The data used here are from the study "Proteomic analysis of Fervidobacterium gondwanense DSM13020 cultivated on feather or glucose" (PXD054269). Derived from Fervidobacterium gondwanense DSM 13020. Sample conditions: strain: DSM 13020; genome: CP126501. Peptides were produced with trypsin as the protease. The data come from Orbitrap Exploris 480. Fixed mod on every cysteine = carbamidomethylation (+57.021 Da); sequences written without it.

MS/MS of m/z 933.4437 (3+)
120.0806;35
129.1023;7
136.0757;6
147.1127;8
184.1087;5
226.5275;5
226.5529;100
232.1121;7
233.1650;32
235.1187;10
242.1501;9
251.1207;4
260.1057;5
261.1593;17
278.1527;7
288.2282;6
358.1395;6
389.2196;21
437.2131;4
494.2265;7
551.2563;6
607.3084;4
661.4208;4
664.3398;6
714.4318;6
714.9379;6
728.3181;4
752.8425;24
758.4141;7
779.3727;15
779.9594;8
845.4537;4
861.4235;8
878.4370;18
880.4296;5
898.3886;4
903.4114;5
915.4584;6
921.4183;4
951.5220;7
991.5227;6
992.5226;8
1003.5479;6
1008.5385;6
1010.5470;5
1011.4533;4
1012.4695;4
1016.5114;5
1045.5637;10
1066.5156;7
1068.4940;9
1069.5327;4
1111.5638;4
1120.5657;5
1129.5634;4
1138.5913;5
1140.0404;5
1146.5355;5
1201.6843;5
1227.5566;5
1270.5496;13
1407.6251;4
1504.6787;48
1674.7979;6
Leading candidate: FLQMFGDTALGIPHSDFENALSEMK
P(correct): 99%
Molecular formula: C125H188N30O39S2
Precursor error: +0.0 ppm
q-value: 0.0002
From protein: Pyruvate, phosphate dikinase (SAMN02745226_00613, A0A1M7S7Q3)
Order not fixed by the main ion series: F1-L2, G6-A9, G11-I12, S15-D16, E18-A20, S22-E23
Peak assignments:
120.0806;35 = Imm-F
129.1023;7 = y1-H2O
136.0757;6 = ?
147.1127;8 = y1
184.1087;5 = ?
226.5275;5 = ?
226.5529;100 = ?
232.1121;7 = internal QM-CO
233.1650;32 = a2
235.1187;10 = internal PH
242.1501;9 = internal LQ
251.1207;4 = ?
260.1057;5 = internal QM
261.1593;17 = b2
278.1527;7 = y2
288.2282;6 = ?
358.1395;6 = ?
389.2196;21 = b3
437.2131;4 = ?
494.2265;7 = y4
551.2563;6 = ?
607.3084;4 = y5
661.4208;4 = ?
664.3398;6 = ?
714.4318;6 = ?
714.9379;6 = ?
728.3181;4 = ?
752.8425;24 = y13²⁺
758.4141;7 = ?
779.3727;15 = ?
779.9594;8 = ?
845.4537;4 = ?
861.4235;8 = ?
878.4370;18 = ?
880.4296;5 = ?
898.3886;4 = ?
903.4114;5 = y8-H2O
915.4584;6 = ?
921.4183;4 = y8
951.5220;7 = ?
991.5227;6 = ?
992.5226;8 = ?
1003.5479;6 = ?
1008.5385;6 = ?
1010.5470;5 = ?
1011.4533;4 = b9
1012.4695;4 = ?
1016.5114;5 = ?
1045.5637;10 = ?
1066.5156;7 = y20²⁺
1068.4940;9 = y9
1069.5327;4 = ?
1111.5638;4 = ?
1120.5657;5 = ?
1129.5634;4 = ?
1138.5913;5 = ?
1140.0404;5 = y21²⁺
1146.5355;5 = ?
1201.6843;5 = ?
1227.5566;5 = ?
1270.5496;13 = y11
1407.6251;4 = y12
1504.6787;48 = y13
1674.7979;6 = y15